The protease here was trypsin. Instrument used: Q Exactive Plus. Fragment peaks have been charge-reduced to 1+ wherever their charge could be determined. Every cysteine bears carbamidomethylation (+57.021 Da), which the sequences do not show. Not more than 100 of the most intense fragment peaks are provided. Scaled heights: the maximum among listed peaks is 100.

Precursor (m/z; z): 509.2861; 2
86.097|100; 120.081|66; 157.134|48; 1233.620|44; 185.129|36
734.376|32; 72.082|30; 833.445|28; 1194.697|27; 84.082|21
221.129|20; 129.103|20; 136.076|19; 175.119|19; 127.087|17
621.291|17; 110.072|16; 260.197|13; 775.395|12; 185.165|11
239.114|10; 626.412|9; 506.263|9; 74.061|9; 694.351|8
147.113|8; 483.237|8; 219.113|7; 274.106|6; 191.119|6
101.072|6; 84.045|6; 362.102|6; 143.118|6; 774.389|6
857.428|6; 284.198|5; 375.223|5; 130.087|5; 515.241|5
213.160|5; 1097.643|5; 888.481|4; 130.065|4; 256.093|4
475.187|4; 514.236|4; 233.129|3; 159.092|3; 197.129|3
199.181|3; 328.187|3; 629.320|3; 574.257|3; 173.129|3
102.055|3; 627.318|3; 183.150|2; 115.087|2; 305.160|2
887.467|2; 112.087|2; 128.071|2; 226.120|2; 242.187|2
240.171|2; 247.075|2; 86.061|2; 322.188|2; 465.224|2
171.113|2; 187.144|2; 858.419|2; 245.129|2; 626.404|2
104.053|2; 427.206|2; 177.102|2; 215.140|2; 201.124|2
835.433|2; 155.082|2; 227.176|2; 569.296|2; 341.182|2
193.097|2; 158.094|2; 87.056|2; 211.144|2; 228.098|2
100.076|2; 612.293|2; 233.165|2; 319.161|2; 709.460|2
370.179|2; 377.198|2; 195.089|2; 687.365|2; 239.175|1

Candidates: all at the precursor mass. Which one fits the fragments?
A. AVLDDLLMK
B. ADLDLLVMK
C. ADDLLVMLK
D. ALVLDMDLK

Option D: ALVLDMDLK. Matches among the b and y ions: 4 for A, 1 for B, 2 for C and 9 for D.

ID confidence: confident
Fragment matches: {"72.082": "V immonium", "84.082": "K-NH3 immonium", "86.097": "L/I immonium", "104.053": "M immonium", "129.103": "y1-H2O", "130.087": "y1-NH3", "147.113": "y1", "157.134": "a2", "185.129": "b2", "242.187": "y2-H2O", "260.197": "y2", "284.198": "b3", "328.187": "int(VLD)", "362.102": "int(DMD)", "375.223": "y3", "475.187": "int(LDMD)", "506.263": "y4", "621.291": "y5", "734.376": "y6", "833.445": "y7"}